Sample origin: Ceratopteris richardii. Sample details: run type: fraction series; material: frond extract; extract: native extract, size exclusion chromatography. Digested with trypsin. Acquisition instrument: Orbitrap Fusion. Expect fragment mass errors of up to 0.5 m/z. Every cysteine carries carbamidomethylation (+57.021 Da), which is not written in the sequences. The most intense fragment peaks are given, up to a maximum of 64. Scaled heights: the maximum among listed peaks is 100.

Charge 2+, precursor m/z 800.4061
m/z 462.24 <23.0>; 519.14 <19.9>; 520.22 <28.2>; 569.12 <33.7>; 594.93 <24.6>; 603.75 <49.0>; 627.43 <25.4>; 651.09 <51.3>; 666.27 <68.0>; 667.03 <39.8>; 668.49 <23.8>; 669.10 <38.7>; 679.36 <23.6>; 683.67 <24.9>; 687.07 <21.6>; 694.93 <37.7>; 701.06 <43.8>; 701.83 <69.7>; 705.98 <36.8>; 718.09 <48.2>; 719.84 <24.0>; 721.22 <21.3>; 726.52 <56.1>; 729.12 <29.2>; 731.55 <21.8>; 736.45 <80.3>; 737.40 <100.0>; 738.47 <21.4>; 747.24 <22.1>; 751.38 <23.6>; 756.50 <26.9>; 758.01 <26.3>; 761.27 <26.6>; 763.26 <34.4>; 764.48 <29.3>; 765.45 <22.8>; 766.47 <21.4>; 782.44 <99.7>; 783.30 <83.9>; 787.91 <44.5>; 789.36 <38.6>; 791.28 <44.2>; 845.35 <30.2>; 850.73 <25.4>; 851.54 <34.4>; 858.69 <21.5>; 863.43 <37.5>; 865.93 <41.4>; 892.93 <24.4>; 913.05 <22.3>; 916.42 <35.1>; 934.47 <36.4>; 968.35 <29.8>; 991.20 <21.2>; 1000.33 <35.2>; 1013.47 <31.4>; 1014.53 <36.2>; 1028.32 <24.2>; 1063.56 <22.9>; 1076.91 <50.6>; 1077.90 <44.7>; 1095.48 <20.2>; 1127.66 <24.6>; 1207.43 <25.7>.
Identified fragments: [(462.24, "y4"), (519.14, "y5 +G"), (666.27, "y6 +F"), (737.40, "y7 +A"), (1013.47, "y9 +YI"), (863.43, "b8"), (934.47, "b9 +A"), (1063.56, "b10-H2O"), (791.28, "parent-H2O^2"), (738.47, "y7 isotope")]
Peptide candidates: {"EASSVLYIAFGSEAR": 0.90}
Mods: none; Calculated monoisotopic mass: 1598.7940 Da; Share of listed intensity explained: 18%; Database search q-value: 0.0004; Protein match: Glycosyltransferase (KP509_04G090700, A0A8T2UZE7); Location: 279-293; Taxon: Ceratopteris richardii; Measured neutral mass: 1598.798 Da